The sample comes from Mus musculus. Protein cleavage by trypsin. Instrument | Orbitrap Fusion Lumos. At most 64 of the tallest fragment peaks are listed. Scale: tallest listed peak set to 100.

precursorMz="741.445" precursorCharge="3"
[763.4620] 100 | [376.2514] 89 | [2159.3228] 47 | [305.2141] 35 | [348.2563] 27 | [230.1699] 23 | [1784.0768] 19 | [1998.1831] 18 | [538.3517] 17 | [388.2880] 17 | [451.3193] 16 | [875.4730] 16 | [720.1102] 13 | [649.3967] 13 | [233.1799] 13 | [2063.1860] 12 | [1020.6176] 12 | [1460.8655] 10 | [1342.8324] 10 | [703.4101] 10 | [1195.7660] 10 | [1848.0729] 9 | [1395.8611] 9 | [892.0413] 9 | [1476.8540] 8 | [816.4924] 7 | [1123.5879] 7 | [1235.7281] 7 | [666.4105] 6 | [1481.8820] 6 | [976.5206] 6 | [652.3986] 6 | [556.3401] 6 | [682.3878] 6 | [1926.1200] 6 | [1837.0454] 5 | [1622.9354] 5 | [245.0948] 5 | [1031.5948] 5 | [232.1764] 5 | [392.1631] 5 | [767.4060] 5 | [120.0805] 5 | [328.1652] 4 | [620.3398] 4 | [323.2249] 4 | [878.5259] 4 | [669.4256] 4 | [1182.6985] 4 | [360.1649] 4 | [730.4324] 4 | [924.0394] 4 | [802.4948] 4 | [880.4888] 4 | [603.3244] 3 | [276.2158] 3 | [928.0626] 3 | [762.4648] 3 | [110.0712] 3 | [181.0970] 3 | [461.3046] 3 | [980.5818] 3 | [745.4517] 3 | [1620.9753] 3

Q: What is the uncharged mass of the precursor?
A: In daltons, 2221.313, from (m/z − 1.00728) × 3.

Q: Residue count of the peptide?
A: Residue count: 11.

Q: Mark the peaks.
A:
y1	451.3193
y2	538.3517
y3	666.4105
y4	763.4620
y5	1195.7660
y6	1342.8324
y10++	924.0394
b1	376.2514
b3	620.3398
b4	767.4060
b5	880.4888
b7++	730.4324
y4-H2O	745.4517
y10-CH4SO++	892.0413
b3-CH4SO	556.3401
b4-CH4SO	703.4101
b5-CH4SO	816.4924
b7-CH4SO	1395.8611
b9-CH4SO	1620.9753
a1	348.2563
precursor-CH4SO+++	720.1102
int PM[+15.9949]	245.0948
int PM[+15.9949]F	392.1631
imm F	120.0805
cleaved tag	305.2141

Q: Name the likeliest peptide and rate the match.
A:
- [+304.2071]-APM[+15.9949]FIFK[+304.2071]PQSK[+304.2071] - 99%

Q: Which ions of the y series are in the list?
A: y1, y2, y3, y4, y5, y6 and y10.

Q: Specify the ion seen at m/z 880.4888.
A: The ion at m/z 880.4888 is b5, corresponding to the first 5 residues (APMFI), charge 1+.

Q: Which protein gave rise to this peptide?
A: Myotilin (Myot, Q9JIF9), residues 346 to 356.

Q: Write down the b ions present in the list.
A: b1, b3, b4, b5 and b7.